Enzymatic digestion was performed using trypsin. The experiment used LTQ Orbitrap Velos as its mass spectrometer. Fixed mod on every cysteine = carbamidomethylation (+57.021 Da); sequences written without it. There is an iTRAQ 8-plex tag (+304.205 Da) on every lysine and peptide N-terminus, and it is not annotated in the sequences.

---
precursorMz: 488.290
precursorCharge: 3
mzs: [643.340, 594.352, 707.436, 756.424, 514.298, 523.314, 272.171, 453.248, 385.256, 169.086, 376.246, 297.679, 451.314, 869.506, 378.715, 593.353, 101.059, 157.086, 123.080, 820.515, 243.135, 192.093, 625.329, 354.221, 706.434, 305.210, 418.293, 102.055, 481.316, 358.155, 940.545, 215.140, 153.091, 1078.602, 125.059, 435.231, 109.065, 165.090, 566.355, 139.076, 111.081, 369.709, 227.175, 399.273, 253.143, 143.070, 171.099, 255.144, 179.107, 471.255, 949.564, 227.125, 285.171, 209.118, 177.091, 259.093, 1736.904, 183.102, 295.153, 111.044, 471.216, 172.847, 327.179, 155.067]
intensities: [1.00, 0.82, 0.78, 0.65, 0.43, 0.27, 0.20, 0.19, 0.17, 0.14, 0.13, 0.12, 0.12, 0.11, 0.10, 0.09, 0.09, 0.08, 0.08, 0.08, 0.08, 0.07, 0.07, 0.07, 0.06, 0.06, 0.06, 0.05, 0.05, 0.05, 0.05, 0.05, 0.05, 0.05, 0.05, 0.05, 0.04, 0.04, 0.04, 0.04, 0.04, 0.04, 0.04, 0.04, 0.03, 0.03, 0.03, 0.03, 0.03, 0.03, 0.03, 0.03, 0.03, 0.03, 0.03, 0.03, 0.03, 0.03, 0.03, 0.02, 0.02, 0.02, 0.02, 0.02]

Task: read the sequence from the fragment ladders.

The neutral mass of the precursor (m/z 488.290, 3+) is 1461.848 Da.

y fragments, read from the C-terminus, starting with one water and one proton (19.018):
y2 272.171: +253.153 = a gap (could be P + R, in either order)
y3 385.256: +113.085 = L/I
y4 514.298: +129.042 = E
y5 643.340: +129.042 = E
y6 756.424: +113.084 = L/I
y7 869.506: +113.082 = L/I
y8 940.545: +71.039 = A
From the end of the y ladder to the whole peptide (MH+): 522.31 = a gap (could be A + F, after taking off the terminal +304.21, in either order)

We read the b series from the N-terminus, starting from a proton (1.007):
b1 376.246: +375.239 = A with the terminal +304.21
b2 523.314: +147.068 = F
b3 594.352: +71.038 = A
b4 707.436: +113.084 = L/I
b5 820.515: +113.079 = L/I
b6 949.564: +129.049 = E
b7 1078.602: +129.038 = E
The whole peptide (MH+ - H2O) lies 366.24 above the last b ion, matching a gap that this step does not resolve

So far the sequence reads AFALLEEL<253.153>, with masses in place of the unread parts. L stands for leucine or isoleucine, which have the same mass.

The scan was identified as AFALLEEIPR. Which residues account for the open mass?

Gap 253.153 -> PR (253.154)
Its calculated mass is 1461.850 Da, and the precursor gives 1461.848.

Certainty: 99%
Annotation:
643.340	y5+
594.352	b3+
707.436	b4+
756.424	y6+
514.298	y4+
523.314	b2+
272.171	y2+
385.256	y3+
376.246	b1+
869.506	y7+
378.715	y6++
820.515	b5+
243.135	int LE
625.329	y5-H2O+
305.210	intact tag
102.055	immonium E
940.545	y8+
215.140	int LE-CO
1078.602	b7+
566.355	a3+
369.709	y6-H2O++
227.175	int LL
255.144	y2-NH3+
949.564	b6+
259.093	int EE